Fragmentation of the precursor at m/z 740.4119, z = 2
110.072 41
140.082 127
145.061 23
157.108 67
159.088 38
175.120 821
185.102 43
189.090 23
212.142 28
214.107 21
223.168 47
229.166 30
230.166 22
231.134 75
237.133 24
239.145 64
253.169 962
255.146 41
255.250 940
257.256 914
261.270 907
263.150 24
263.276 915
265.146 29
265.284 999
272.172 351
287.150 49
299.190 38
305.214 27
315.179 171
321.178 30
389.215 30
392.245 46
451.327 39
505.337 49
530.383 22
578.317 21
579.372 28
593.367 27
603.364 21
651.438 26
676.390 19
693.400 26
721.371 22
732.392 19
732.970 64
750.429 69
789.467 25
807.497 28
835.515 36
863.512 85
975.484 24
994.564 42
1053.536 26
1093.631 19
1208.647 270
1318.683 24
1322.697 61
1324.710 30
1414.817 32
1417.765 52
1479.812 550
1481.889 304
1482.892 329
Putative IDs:
1) (tmtpro)-SISTGLMVDPR: secure
Modified residues: a TMTpro tag on the N-terminus
Elemental formula: C57[13C]7H111N15[15N]2O20S
Error: +0.3 ppm
Matched intensity: 24%
Cleavages seen: 9 of 10
Stretches of unproven order: S3-T4
Peak labels:
| m/z | ion |
|---|---|
| 175.120 | y1 |
| 1479.812 | prec |
| 272.172 | y2 |
| 1208.647 | b9 |
| 863.512 | b6 |
| 750.429 | b5 |
| 157.108 | y1-H2O |
| 505.337 | b2 |
| 392.245 | b1 |
| 994.564 | b7 |
| 255.146 | y2-NH3 |
| 835.515 | a6 |
| 305.214 | whole tag |
| 693.400 | b4 |
| 975.484 | y9 |
| 1093.631 | b8 |

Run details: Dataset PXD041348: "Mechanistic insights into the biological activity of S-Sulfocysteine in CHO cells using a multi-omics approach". Source species: Cricetulus griseus. Recorded for this sample: run type: fraction series; strain: CHO-K1 GS; material: cells; extract: tryptic peptides, high pH reversed-phase fraction; fraction: fraction 3. Digestion: trypsin. Run on timsTOF Pro.